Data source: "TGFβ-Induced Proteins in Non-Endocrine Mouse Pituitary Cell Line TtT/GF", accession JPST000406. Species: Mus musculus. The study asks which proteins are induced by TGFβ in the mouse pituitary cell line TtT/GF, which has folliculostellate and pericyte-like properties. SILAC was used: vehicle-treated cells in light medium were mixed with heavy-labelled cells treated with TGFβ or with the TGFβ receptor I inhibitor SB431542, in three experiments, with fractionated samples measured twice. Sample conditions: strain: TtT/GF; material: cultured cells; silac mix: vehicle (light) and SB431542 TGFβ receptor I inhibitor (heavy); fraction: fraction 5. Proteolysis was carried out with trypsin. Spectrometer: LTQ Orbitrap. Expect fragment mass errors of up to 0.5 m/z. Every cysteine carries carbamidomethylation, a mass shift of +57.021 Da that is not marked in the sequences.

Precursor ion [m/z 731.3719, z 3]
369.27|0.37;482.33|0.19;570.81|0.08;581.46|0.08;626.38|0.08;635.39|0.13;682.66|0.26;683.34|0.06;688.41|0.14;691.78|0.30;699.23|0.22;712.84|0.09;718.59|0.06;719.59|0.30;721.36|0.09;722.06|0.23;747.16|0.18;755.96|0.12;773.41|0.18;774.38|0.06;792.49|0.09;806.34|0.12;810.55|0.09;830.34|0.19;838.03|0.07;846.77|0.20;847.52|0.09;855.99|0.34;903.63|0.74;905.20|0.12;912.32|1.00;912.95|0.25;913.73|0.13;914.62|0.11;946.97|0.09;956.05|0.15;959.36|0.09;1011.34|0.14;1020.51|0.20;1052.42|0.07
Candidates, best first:
1) HQQASFPSQEELQTVISEK(+6) (high, 99%)
Molecular formula: C88[13C]6H148N26O34; Bonds covered: 10 of 18; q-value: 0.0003; Order not fixed by the main ion series: H1-Q9
Matched peaks: y3 at 369.27, y4 at 482.33, b10²⁺ at 570.81, y5 at 581.46, b11-H2O²⁺ at 626.38, b11²⁺ at 635.39, b12²⁺ at 691.78, b6 or y12²⁺ at 699.23, b13²⁺ at 755.96, y7-H2O at 792.49, b14²⁺ at 806.34, y7 at 810.55, b15²⁺ at 855.99, b16-H2O²⁺ at 903.63, b16²⁺ at 912.32, b17-H2O²⁺ at 946.97, b17²⁺ at 956.05, b9 at 1011.34, b18²⁺ at 1020.51, y9 at 1052.42